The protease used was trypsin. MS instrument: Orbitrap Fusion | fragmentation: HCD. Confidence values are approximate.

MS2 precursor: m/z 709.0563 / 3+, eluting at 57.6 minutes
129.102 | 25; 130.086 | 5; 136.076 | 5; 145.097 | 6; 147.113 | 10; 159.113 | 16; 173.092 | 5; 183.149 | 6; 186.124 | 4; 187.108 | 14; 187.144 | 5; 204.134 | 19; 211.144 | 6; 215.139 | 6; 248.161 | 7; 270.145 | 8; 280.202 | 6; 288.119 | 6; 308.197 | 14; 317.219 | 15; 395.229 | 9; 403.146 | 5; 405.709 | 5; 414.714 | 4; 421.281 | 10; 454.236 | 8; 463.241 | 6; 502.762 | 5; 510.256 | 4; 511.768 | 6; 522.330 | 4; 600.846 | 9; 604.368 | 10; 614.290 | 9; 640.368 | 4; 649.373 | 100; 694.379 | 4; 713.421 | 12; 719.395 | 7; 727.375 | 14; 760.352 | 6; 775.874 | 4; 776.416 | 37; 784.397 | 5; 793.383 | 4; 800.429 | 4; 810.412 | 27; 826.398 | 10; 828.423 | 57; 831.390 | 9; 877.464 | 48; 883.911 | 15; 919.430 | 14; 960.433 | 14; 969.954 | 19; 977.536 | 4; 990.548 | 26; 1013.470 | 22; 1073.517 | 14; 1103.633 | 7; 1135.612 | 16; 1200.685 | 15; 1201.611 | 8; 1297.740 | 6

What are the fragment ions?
{"147.113": "y1 +K", "204.134": "y2 +G", "317.219": "y3 +L", "159.113": "y3 2+", "604.368": "y6 +SSI", "719.395": "y7 +D", "776.416": "y8 +G", "877.464": "y9 +T", "990.548": "y10 +I", "1103.633": "y11 +I", "1200.685": "y12 +P", "600.846": "y12 2+", "1297.740": "y13 +P", "649.373": "y13 2+", "614.290": "b6", "727.375": "b7 +L", "828.423": "b8 +T", "414.714": "b8 2+", "463.241": "b9 2+ +P", "511.768": "b10 2+ +P", "1135.612": "b11 +I", "129.102": "y1-H2O", "130.086": "y1-NH3", "186.124": "y2-H2O", "187.108": "y2-NH3", "640.368": "y13-H2O 2+", "810.412": "b8-H2O", "405.709": "b8-H2O 2+", "454.236": "b9-H2O 2+", "502.762": "b10-H2O 2+", "800.429": "a8", "183.149": "int PI-CO", "187.144": "int LT-CO", "211.144": "int PI", "215.139": "int LT", "308.197": "int PPI", "421.281": "int PPII", "522.330": "int PPIIT"}

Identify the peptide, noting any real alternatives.
KNGQDALTPPIITGDSSILGK
Confidence: 99%
Could also be: n/a
Likely also present: VSTADTDAYKIEASYDFTK, 3+, precursor 709.00. Ions: y2 248.161, y3 395.229, y4 510.256, y6 760.352, y7 831.390, y8 960.433, y9 1073.517, y10 1201.611